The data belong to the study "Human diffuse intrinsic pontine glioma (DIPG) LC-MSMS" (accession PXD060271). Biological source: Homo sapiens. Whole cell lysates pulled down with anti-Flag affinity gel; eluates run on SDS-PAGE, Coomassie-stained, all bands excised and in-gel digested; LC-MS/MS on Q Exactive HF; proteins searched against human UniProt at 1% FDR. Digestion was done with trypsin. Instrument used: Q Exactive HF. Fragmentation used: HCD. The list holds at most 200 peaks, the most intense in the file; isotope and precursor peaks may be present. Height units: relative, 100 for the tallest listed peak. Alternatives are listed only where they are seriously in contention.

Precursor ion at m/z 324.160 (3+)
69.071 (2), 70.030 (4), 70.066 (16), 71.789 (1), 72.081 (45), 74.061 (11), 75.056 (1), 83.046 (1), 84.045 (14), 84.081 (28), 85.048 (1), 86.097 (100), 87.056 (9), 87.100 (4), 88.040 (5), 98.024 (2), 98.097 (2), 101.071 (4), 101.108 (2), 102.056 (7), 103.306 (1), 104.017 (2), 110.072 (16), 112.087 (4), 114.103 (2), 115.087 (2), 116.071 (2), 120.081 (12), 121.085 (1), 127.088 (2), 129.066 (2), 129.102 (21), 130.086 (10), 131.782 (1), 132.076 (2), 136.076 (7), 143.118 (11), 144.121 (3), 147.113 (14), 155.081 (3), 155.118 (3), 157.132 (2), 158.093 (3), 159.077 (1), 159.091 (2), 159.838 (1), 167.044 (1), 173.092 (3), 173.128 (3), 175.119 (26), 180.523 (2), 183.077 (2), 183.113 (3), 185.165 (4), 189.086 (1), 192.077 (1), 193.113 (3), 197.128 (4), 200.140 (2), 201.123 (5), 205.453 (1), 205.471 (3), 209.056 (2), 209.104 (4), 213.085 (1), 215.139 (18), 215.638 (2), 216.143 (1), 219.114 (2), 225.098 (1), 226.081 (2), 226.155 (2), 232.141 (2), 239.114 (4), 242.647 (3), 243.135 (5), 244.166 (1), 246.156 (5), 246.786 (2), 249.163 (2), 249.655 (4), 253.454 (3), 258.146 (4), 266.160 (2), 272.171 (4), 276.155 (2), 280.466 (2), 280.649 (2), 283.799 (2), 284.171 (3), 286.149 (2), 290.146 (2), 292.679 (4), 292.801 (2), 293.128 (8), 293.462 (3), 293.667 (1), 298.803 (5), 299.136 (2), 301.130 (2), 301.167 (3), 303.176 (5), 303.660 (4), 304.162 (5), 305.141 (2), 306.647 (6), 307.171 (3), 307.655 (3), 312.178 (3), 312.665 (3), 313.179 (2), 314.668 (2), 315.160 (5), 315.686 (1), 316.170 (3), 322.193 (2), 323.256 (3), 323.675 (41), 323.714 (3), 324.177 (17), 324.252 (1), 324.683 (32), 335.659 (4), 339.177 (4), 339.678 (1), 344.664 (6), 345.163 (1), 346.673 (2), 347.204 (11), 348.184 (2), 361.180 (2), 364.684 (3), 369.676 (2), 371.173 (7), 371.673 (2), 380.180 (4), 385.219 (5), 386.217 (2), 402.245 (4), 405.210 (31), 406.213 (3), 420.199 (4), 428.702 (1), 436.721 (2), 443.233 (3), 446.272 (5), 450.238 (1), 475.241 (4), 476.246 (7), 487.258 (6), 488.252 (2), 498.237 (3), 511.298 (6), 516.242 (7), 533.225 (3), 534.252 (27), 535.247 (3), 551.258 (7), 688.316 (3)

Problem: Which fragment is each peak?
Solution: y1+ = 147.113, y1++ = 74.061, y2+ = 284.171, y3+ = 385.219, y3++ = 193.113, y4++ = 249.655, y5++ = 307.171, y6++ = 364.684, y1-H2O+ = 129.102, y1-NH3+ = 130.086, y2-H2O+ = 266.160, y7-NH3++ = 420.199, b2-H2O+ = 225.098, b2-NH3+ = 226.081, a1+ = 87.056, immonium Q-NH3 = 84.045, immonium K-NH3 = 84.081, immonium L/I = 86.097, immonium D = 88.040, immonium Q = 101.071, immonium K = 101.108, immonium H = 110.072, immonium Q-NH3 13C = 85.048, immonium L/I 13C = 87.100

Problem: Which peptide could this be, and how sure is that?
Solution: NQDDLTHK (high, 98%)

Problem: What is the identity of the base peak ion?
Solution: For m/z 86.097, the assignment is immonium L/I: the immonium ion of leucine or isoleucine.